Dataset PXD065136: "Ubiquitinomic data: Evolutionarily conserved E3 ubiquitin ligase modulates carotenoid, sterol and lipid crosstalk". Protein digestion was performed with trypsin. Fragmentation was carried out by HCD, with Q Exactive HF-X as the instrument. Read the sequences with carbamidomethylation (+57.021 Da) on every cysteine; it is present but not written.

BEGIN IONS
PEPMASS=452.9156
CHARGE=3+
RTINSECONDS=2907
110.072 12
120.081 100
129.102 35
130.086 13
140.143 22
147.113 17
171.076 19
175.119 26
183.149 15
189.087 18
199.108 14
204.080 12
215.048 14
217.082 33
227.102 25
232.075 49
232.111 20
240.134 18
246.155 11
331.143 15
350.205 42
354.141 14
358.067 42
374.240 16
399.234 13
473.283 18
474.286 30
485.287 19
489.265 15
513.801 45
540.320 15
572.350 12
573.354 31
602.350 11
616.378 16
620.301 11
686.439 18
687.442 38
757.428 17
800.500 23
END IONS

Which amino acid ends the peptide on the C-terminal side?
Lysine, i.e. K.

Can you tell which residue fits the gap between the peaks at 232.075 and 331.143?
The spacing comes out at 99.068. That corresponds to valine (V), residue mass 99.068.

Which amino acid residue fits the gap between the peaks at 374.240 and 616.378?
Subtraction gives 242.138, which matches the residue mass of lysine (K) with a diglycine remnant of ubiquitin (242.138).

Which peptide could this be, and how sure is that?
ACVPELAK[+114.0429]NIK - 0.99

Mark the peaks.
129.102 [y1-H2O], 130.086 [y1-NH3], 147.113 [y1], 204.080 [a2], 232.075 [b2], 331.143 [b3], 374.240 [y3], 513.801 [y8++], 616.378 [y4], 800.500 [y6]

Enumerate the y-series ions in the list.
y1, y3, y4, y6 and y8.

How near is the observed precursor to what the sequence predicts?
The theoretical value, m/z 452.9150, yields a relative error of +1.4 ppm.

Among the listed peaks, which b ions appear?
b2 and b3.

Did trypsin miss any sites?
Missed cleavages: none.